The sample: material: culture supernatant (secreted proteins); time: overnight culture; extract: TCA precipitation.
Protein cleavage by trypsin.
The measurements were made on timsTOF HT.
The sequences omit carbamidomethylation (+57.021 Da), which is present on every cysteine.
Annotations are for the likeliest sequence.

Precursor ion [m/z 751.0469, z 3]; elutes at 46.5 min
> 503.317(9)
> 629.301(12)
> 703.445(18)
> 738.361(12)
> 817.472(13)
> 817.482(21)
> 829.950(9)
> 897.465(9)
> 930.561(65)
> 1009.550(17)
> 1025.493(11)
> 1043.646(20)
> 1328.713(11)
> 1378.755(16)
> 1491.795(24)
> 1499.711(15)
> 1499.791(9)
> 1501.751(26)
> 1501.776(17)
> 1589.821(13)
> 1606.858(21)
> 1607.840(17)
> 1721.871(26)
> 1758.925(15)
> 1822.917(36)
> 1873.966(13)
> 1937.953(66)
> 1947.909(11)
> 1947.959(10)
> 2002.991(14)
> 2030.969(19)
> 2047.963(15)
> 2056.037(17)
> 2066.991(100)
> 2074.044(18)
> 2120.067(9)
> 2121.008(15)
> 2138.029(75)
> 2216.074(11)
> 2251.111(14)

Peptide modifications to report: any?
Yes, it bears oxidation on M10.

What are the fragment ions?
y4 at 503.32 | y6 at 703.45 | y7 at 817.48 | y8 at 930.56 | y9 at 1043.65 | y12 at 1378.76 | y14 at 1606.86 | y15 at 1721.87 | y16 at 1822.92 | y17 at 1937.95 | y18 at 2066.99 | y19 at 2138.03 | y14-NH3 at 1589.82 | y16-CH4SO at 1758.93 | y18-CH4SO at 2002.99 | y18-NH3++ at 1025.49 | y19-NH3 at 2121.01 | parent at 2251.11

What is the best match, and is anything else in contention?
  LAEDTDNNSM[+15.9949]TILNSLLKDK, probability 0.99

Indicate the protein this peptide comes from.
M13 family peptidase (D1632_14295, A0A3M7L7M8), residues 80 to 99; it is shared, with other genes numbering 1.

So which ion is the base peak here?
The signal at m/z 2066.991 is annotated y18: the last 18 residues (EDTDNNSMTILNSLLKDK), charge 1+.